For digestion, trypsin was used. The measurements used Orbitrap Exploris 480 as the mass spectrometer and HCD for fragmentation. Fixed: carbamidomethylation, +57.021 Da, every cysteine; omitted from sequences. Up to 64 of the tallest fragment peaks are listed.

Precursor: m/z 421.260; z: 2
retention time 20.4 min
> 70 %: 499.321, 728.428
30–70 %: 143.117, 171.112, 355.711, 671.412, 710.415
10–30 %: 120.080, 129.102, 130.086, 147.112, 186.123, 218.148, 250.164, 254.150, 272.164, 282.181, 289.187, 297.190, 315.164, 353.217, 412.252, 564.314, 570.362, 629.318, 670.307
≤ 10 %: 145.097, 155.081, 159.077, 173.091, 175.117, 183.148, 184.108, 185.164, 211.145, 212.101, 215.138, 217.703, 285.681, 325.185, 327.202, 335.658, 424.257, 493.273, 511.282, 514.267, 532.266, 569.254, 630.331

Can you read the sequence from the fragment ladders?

Converting the precursor at m/z 421.260 (2+) to neutral mass gives 840.505 Da.

Reading the y ions from the C-terminus, with water plus a proton (19.018) as the start:
y1 147.112: +128.094 = K
y2 218.148: +71.036 = A
y3 289.187: +71.039 = A
y5 499.321: +210.134 = possibly L/I + P (order not shown)
y6 570.362: +71.041 = A
y7 671.412: +101.050 = T
y8 728.428: +57.016 = G
From the last y ion to the intact peptide (MH+): 113.08 = L/I

b ladder, read from the N-terminal end, beginning with a proton (1.007):
b2 171.112: +170.105 = possibly A + V, or G + L/I (order not shown)
b3 272.164: +101.052 = T

Partial sequence: LGTA[210.134]AAK. L = Leu or Ile.

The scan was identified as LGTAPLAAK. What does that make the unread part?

The gap of 210.134 is PL, calculated 210.137.
Its calculated mass is 840.507 Da, and the precursor gives 840.505.

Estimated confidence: high, 99%
Labelled peaks: 129.102 -> y1-H2O, 130.086 -> y1-NH3, 143.117 -> a2, 145.097 -> internal TA-CO, 147.112 -> y1, 155.081 -> internal TA-H2O, 159.077 -> internal GT, 171.112 -> b2, 173.091 -> internal TA, 183.148 -> internal PL-CO, 211.145 -> internal PL, 218.148 -> y2, 250.164 -> y5^2, 254.150 -> b3-H2O, 272.164 -> b3, 282.181 -> internal APL, 285.681 -> y6^2, 289.187 -> y3, 325.185 -> b4-H2O, 327.202 -> y7-H2O^2, 353.217 -> internal APLA, 355.711 -> y8-H2O^2, 412.252 -> precursor-H2O^2, 499.321 -> y5, 570.362 -> y6, 671.412 -> y7, 710.415 -> y8-H2O, 728.428 -> y8